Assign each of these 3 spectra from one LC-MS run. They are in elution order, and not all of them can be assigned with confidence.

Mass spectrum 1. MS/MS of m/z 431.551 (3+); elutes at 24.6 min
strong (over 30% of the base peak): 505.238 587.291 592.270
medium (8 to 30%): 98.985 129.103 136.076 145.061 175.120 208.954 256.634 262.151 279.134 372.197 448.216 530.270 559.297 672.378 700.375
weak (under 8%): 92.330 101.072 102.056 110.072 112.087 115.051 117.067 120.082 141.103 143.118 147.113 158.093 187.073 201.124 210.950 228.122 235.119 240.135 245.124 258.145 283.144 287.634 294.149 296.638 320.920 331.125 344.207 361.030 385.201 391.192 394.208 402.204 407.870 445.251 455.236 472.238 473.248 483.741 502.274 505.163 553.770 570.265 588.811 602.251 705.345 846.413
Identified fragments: none
Proposed peptide: no confident match
Seems to contain ions of: RSGATGGLSGGESR [z=3] - 175.120 (y1), 262.151 (y2), 372.197 (b4), 391.192 (y3), 448.216 (y4), 473.248 (b5), 505.238 (y5), 530.270 (b6), 587.291 (b7), 592.270 (y6), 700.375 (b8)

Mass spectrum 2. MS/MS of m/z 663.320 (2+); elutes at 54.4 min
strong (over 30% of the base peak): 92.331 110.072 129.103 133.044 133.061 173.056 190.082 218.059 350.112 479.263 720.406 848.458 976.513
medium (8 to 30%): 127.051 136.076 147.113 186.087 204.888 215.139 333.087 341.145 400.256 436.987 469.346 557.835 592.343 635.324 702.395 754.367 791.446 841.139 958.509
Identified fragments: none
Proposed peptide: unidentified

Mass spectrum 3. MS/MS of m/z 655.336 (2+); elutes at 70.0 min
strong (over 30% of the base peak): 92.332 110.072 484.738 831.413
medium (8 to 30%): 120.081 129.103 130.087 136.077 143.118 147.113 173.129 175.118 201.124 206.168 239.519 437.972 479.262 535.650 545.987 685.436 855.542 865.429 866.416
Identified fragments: none
Proposed peptide: no reliable match

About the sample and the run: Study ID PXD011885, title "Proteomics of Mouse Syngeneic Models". Sample organism: Mus musculus. Lysis in 100 mM sodium carbonate; 20,000 g pellet as membrane fraction solubilised in RIPA; FASP digestion with trypsin/LysC; nano-LC C18 EASY-Spray column on Q Exactive, label-free (LFQ). Sample details: strain: F9; tumor type: teratocarcinoma; extract: membrane-enriched fraction. Cleavage enzyme: trypsin. Acquired on Q Exactive with HCD.